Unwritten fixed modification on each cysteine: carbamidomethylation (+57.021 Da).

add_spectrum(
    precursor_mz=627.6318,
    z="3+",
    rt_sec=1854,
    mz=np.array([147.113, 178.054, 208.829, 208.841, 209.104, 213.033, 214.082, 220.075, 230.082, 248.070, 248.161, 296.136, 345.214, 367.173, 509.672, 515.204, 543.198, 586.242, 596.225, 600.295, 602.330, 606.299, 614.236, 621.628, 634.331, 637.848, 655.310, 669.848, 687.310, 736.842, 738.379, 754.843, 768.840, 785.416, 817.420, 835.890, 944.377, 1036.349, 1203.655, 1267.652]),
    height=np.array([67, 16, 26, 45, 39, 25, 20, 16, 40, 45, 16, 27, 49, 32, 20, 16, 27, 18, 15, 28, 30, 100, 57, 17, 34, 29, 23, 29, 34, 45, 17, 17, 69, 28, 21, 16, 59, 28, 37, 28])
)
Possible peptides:
1. SCGTHAPYM[+15.9949]RPVYPTK (almost certain)
Calculated mass: 1879.8709 Da
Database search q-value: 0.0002
Protein: Autotaxin (Enpp2, Q9R1E6)
Neutral mass: 1879.874 Da
Order taken from the database: S1-C2, G3-T4, P7-V12
What each peak is: parent-CH4SO+++ at 606.299; b13++ at 768.840; y1 at 147.113; b6 at 614.236; y3 at 345.214; b2 at 248.070; internal-HA at 209.104; y10-CH4SO at 1203.655; y10++ at 634.331; b12++ at 687.310; internal-GTHA at 367.173; y10-CH4SO++ at 602.330; y11++ at 669.848; y11-CH4SO++ at 637.848; y10 at 1267.652; y14-CH4SO++ at 785.416; internal-GTH at 296.136; b5 at 543.198; y14++ at 817.420; a6 at 586.242; y12++ at 738.379; parent-H2O+++ at 621.628; a5 at 515.204; a2 at 220.075; y2 at 248.161; b6-H2O at 596.225

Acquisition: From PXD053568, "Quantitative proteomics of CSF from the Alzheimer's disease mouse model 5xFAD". The sample material stems from Mus musculus. Recorded for this sample: material: cerebrospinal fluid. Cleavage enzyme: trypsin. Fragmentation by HCD; spectra measured on Q Exactive HF.